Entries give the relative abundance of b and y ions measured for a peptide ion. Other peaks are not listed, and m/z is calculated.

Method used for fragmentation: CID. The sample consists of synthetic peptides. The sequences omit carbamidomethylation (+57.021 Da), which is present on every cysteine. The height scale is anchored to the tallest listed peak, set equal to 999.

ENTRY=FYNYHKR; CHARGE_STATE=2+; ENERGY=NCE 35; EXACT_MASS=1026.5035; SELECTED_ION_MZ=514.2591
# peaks
productMz 175.119, I 170, assignment y1
productMz 302.172, I 20, assignment y4^2
productMz 303.214, I 160, assignment y2
productMz 311.139, I 150, assignment b2
productMz 359.193, I 400, assignment y5^2
productMz 425.182, I 130, assignment b3
productMz 427.203, I 20, assignment b6^2
productMz 440.273, I 709, assignment y3
productMz 588.245, I 30, assignment b4
productMz 603.336, I 350, assignment y4
productMz 717.379, I 999, assignment y5
productMz 725.304, I 140, assignment b5
productMz 853.399, I 270, assignment b6
productMz 880.442, I 60, assignment y6

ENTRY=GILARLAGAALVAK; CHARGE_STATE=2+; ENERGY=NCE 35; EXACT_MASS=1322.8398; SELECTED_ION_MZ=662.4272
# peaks
productMz 218.150, I 170, assignment y2
productMz 284.197, I 30, assignment b3
productMz 317.218, I 150, assignment y3
productMz 355.234, I 40, assignment b4
productMz 376.742, I 20, assignment b8^2
productMz 412.261, I 120, assignment b9^2
productMz 430.302, I 100, assignment y4
productMz 447.780, I 340, assignment b10^2
productMz 485.314, I 20, assignment y10^2
productMz 501.340, I 90, assignment y5
productMz 504.322, I 210, assignment b11^2
productMz 511.335, I 120, assignment b5
productMz 520.832, I 40, assignment y11^2
productMz 553.856, I 100, assignment b12^2
productMz 572.377, I 50, assignment y6
productMz 577.374, I 110, assignment y12^2
productMz 589.374, I 310, assignment b13^2
productMz 624.419, I 110, assignment b6
productMz 629.398, I 180, assignment y7
productMz 633.916, I 120, assignment y13^2
productMz 695.456, I 150, assignment b7
productMz 700.435, I 150, assignment y8
productMz 752.478, I 80, assignment b8
productMz 813.519, I 120, assignment y9
productMz 823.515, I 260, assignment b9
productMz 894.552, I 679, assignment b10
productMz 969.620, I 20, assignment y10
productMz 1007.636, I 919, assignment b11
productMz 1040.657, I 30, assignment y11
productMz 1106.704, I 999, assignment b12
productMz 1153.742, I 10, assignment y12
productMz 1177.742, I 549, assignment b13

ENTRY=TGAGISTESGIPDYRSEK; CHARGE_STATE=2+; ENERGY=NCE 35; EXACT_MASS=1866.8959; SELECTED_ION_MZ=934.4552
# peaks
productMz 363.187, I 10, assignment y3
productMz 400.219, I 30, assignment b5
productMz 487.251, I 10, assignment b6
productMz 519.289, I 40, assignment y4
productMz 640.810, I 10, assignment y11^2
productMz 682.352, I 609, assignment y5
productMz 717.341, I 30, assignment b8
productMz 734.849, I 90, assignment y13^2
productMz 791.391, I 30, assignment y14^2
productMz 797.379, I 30, assignment y6
productMz 804.373, I 30, assignment b9
productMz 819.902, I 90, assignment y15^2
productMz 855.421, I 90, assignment y16^2
productMz 861.395, I 70, assignment b10
productMz 883.931, I 20, assignment y17^2
productMz 894.432, I 999, assignment y7
productMz 974.479, I 180, assignment b11
productMz 1007.516, I 50, assignment y8
productMz 1064.537, I 110, assignment y9
productMz 1151.569, I 200, assignment y10
productMz 1186.559, I 110, assignment b13
productMz 1280.612, I 70, assignment y11
productMz 1381.659, I 80, assignment y12
productMz 1468.691, I 170, assignment y13
productMz 1505.723, I 30, assignment b15
productMz 1721.798, I 10, assignment b17